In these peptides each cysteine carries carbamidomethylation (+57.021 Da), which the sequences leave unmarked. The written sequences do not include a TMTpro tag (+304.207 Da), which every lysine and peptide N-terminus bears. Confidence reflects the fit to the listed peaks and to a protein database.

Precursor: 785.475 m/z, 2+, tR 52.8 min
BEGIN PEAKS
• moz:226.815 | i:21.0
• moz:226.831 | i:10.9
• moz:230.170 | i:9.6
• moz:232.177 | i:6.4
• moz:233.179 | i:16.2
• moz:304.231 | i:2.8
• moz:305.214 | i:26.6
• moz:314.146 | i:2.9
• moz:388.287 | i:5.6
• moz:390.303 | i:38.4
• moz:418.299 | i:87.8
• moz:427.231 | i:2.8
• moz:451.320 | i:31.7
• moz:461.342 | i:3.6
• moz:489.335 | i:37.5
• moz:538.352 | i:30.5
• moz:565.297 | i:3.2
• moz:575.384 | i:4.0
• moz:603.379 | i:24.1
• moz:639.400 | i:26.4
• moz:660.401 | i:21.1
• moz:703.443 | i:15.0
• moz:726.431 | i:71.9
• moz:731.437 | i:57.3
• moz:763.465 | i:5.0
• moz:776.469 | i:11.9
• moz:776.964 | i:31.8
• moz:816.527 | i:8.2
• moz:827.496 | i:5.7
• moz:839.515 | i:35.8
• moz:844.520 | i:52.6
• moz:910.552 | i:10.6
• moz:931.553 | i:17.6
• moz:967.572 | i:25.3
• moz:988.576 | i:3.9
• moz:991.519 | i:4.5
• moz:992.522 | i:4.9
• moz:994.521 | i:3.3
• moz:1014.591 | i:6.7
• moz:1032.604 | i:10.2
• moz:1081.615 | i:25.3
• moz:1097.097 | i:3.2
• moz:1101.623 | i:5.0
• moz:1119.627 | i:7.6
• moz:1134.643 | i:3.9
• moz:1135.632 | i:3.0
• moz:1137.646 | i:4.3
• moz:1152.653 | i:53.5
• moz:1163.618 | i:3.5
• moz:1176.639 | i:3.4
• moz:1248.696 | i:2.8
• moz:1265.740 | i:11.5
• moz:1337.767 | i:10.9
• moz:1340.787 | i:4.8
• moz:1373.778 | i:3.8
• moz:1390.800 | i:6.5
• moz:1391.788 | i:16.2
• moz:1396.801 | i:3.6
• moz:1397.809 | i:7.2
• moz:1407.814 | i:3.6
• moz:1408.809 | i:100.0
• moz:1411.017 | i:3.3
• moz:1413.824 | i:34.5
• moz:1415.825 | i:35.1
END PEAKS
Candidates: {"IANGAISTSK": "99%"}
Formula: C56[13C]14H122N14[15N]4O21; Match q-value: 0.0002
Matched peaks: 305.21 (cleaved tag) | 314.15 (internal-ANGA) | 390.30 (a1) | 418.30 (b1) | 451.32 (y1) | 461.34 (a2) | 489.34 (b2) | 538.35 (y2) | 575.38 (a3) | 603.38 (b3) | 639.40 (y3) | 660.40 (b4) | 703.44 (a5) | 726.43 (y4) | 731.44 (b5) | 776.47 (precursor-H2O++) | 776.96 (precursor-NH3++) | 816.53 (a6) | 827.50 (b6-NH3) | 839.52 (y5) | 844.52 (b6) | 910.55 (y6) | 931.55 (b7) | 967.57 (y7) | 1014.59 (b8-H2O) | 1032.60 (b8) | 1081.62 (y8) | 1101.62 (b9-H2O) | 1119.63 (b9) | 1134.64 (y9-H2O) | 1135.63 (y9-NH3) | 1152.65 (y9)

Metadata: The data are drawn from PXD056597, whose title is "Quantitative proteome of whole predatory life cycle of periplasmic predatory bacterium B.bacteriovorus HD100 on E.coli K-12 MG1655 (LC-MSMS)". Sample source (organism): Bdellovibrio bacteriovorus HD100. Experimental condition: strain: HD100 and K-12 MG1655; material: cell pellet; genotype: wild type; medium: Ca/HEPES buffer. The peptides come from proteins digested with trypsin. Source instrument: Orbitrap Fusion Lumos.